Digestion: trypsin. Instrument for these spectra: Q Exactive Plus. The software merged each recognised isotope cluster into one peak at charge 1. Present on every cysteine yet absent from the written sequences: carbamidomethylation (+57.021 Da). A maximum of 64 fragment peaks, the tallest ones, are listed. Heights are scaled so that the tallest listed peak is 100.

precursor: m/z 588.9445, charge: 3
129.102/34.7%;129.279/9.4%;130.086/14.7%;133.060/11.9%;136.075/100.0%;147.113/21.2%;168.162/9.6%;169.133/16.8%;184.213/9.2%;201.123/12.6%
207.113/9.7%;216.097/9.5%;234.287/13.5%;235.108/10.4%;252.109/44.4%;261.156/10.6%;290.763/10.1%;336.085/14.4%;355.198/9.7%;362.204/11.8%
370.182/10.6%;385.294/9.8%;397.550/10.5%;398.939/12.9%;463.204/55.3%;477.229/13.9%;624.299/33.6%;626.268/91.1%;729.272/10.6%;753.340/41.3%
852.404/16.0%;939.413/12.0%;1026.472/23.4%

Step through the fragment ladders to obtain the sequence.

The precursor's neutral mass is 1763.812 Da, given m/z 588.9445 and charge 3+.

y series from the C-terminal end, starting value H2O + H+ (19.018):
y1 147.113: +128.095 = K
y2 261.156: +114.043 = N
y3 362.204: +101.048 = T
y4 477.229: +115.025 = D
y5 624.299: +147.070 = F
y6 753.340: +129.041 = E
y7 852.404: +99.064 = V
y9 1026.472: +174.068 = tentatively S + S
Gap between the last y ion and the whole peptide (MH+): 738.35 = an unread stretch

b ladder from the N-terminus, baseline proton = 1.007:
b2 252.109: +251.102 = a gap consistent with H + N
b4 463.204: +211.095 = a gap consistent with N + P
b5 626.268: +163.064 = Y

Between the cleavages of b 626.268 and y 1026.472, by the precursor mass: 113.09 = L/I

These steps get as far as [251.102 Da][211.095 Da]YL[174.068 Da]VEFDTNK, leaving the gaps open. Any L could be I.

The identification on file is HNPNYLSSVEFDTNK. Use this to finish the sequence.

- HN: calculated 251.102, observed 251.102
- PN: calculated 211.096, observed 211.095
- SS: calculated 174.064, observed 174.068
Peptide mass: 1763.811 Da (calculated).

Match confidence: 0.99
Matched peaks:
  129.102 y(1)-H2O
  130.086 y(1)-NH3
  136.075 imm(Y)
  147.113 y(1)
  201.123 int. LS
  216.097 int. TN
  252.109 b(2)
  261.156 y(2)
  362.204 y(3)
  370.182 b(6)²⁺
  463.204 b(4)
  477.229 y(4)
  624.299 y(5)
  626.268 b(5)
  753.340 y(6)
  852.404 y(7)
  1026.472 y(9)